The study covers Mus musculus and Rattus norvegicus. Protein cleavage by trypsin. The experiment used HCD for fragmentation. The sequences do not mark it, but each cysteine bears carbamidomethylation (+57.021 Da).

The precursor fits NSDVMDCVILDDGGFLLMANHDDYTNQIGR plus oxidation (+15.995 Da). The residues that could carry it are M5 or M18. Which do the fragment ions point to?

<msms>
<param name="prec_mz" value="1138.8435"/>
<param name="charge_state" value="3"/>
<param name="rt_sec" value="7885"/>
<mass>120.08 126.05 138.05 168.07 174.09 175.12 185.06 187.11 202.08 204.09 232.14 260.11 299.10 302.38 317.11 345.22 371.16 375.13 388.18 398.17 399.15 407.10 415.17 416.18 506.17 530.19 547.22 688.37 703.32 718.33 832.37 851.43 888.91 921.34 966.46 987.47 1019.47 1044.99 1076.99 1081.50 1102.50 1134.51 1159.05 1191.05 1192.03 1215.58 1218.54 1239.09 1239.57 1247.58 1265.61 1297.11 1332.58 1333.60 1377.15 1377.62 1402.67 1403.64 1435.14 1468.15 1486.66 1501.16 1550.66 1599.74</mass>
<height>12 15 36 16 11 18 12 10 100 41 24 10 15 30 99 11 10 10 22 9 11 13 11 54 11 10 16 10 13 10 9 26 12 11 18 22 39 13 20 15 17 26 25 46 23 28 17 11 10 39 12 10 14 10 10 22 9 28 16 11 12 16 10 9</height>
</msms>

With the modification on M18 there is a fit to y18^2 at 1019.47, y21^2 at 1191.05 and y22^2 at 1247.58; with it on M5 there is not. The modification is placed on M18, which gives NSDVMDCVILDDGGFLLM[Oxidation]ANHDDYTNQIGR.

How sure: very high, 99%
Ion assignments: 202.08 is b2; 317.11 is b3; 416.18 is b4; 1191.05 is y21^2; 1247.58 is y22^2; 1019.47 is y18^2; 1403.64 is y12; 1215.58 is y22-CH4SO^2; 1134.51 is y20^2; 851.43 is y7; 1159.05 is y21-CH4SO^2; 232.14 is y2; 388.18 is a4; 987.47 is y18-CH4SO^2; 1076.99 is y19^2; 966.46 is y8; 175.12 is y1; 1102.50 is y20-CH4SO^2; 1218.54 is y10; 547.22 is b5; 299.10 is b3-H2O; 1081.50 is y9; 1332.58 is y11; 407.10 is int. MDC; 1044.99 is y19-CH4SO^2; 185.06 is b2-NH3; 888.91 is y15^2; 120.08 is imm F; 1486.66 is y13-CH4SO; 506.17 is int. VMDC; 399.15 is b4-NH3; 345.22 is y3; 1239.09 is y22-NH3^2; 921.34 is b8; 174.09 is a2; 688.37 is y6; 375.13 is int. DCV; 1550.66 is y13; 1239.57 is y22-NH3^2 iso1; 1297.11 is y23^2; 530.19 is b5-NH3; 1333.60 is y11 iso1; 260.11 is int. CV; 1377.15 is y24^2; 832.37 is y14^2; 1599.74 is y14-CH4SO; 398.17 is b4-H2O